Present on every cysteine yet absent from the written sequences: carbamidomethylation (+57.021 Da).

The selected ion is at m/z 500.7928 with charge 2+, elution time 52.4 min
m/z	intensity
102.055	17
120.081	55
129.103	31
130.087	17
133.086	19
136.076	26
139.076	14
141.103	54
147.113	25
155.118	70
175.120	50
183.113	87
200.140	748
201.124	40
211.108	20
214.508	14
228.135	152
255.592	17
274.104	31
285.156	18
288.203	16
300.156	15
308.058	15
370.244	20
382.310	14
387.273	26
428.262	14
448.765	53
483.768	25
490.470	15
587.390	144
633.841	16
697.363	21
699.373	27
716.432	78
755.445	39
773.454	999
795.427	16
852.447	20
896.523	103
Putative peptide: NIGESLVLR, probability 0.99
Modified residues: none; Formula: C43H77N13O14; Monoisotopic mass: 999.5713 Da; Precursor mass error: -0.2 ppm; Bonds covered: 6 of 8; Protein: High molecular weight rhoptry protein 2 (RhopH2, A0A509AKZ5); Protein positions: 156-164; Taxon: Plasmodium berghei; Measured neutral mass: 999.571 Da; Order not shown by the fragments: N1-I2, S5-L6
What each peak is: imm E at 102.055, y1 at 175.120, internal SL-H2O at 183.113, a2 at 200.140, internal SL at 201.124, b2-NH3 at 211.108, b2 at 228.135, internal GES at 274.104, b3 at 285.156, y2 at 288.203, internal IGE at 300.156, y3-NH3 at 370.244, y3 at 387.273, y5 at 587.390, y6 at 716.432, y7-H2O at 755.445, y7 at 773.454

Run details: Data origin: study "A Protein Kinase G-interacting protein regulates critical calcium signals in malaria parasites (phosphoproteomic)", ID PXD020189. Origin (species): Plasmodium berghei ANKA. The sample: strain: ANKA. Proteins were digested with trypsin. Acquired on Orbitrap Fusion Lumos.